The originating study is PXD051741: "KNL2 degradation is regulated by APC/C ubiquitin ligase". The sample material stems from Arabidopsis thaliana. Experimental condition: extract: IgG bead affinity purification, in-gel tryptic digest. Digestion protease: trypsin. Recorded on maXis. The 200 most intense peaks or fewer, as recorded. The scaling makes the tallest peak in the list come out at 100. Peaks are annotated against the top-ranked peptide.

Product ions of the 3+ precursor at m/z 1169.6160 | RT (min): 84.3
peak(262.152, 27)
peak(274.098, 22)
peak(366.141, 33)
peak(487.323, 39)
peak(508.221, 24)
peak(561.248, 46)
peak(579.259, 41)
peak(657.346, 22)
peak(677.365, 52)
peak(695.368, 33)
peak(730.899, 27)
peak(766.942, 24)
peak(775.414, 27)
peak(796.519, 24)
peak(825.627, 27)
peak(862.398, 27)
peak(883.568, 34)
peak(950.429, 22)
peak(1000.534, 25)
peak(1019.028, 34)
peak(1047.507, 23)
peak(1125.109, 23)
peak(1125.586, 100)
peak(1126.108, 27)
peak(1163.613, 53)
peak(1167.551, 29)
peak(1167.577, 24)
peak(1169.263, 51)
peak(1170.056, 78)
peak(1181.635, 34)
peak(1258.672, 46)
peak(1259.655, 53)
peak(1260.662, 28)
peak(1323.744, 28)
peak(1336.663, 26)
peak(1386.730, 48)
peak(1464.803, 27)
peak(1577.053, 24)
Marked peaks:
487.323,y4
508.221,b4
561.248,b5-H2O
579.259,b5
796.519,y7
862.398,b7
883.568,y8
1125.109,y22 2+
1163.613,parent-H2O 3+
1181.635,y23 2+
1258.672,b11
1464.803,y28 2+
Interpretation: FMQTAPWLGLIPGAEGQIVNAQDGESPLVNLLK (90%)
Modifications: none; Elemental formula: C159H252N40O47S; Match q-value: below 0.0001; Neutral mass: 3505.826 Da; Order taken from the database: F1-T4, P6-W7, L8-L10, P12-E25, P27-V29, N30-K33